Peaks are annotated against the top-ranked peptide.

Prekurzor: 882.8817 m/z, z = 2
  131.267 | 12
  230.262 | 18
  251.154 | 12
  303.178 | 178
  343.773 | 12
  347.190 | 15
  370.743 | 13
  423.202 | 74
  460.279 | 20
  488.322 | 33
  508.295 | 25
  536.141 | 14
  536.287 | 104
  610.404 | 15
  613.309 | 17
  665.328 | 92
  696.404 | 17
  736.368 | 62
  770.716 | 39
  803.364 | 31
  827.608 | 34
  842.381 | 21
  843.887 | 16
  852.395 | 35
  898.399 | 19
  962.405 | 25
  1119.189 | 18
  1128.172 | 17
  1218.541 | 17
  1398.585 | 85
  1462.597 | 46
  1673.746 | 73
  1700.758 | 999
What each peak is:
ion	m/z
y2	303.178
y7	803.364
b9	962.405
b12	1218.541
b14	1462.597
b9-CH4SO	898.399
b14-CH4SO	1398.585
Proposed sequence: M[Oxidation]RGGESVNDQGAEDQR
Probability correct: 60%
Not ruled out: another sequence or form - 40%
Precursor neutral mass: 1763.749 Da

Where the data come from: Organism: Enterobacter cloacae. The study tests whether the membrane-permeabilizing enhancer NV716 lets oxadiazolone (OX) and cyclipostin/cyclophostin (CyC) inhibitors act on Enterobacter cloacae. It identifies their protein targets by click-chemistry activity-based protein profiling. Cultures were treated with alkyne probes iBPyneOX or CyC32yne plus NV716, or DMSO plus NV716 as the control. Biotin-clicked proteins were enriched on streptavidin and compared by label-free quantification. The sample: strain: ATCC 23355; material: cell lysate; extract: streptavidin enrichment of click-labelled proteins. Digested with trypsin. What were the spectra measured on? Q Exactive Plus. Multiply charged fragments may be listed at their singly charged m/z, since the data were charge-deconvoluted.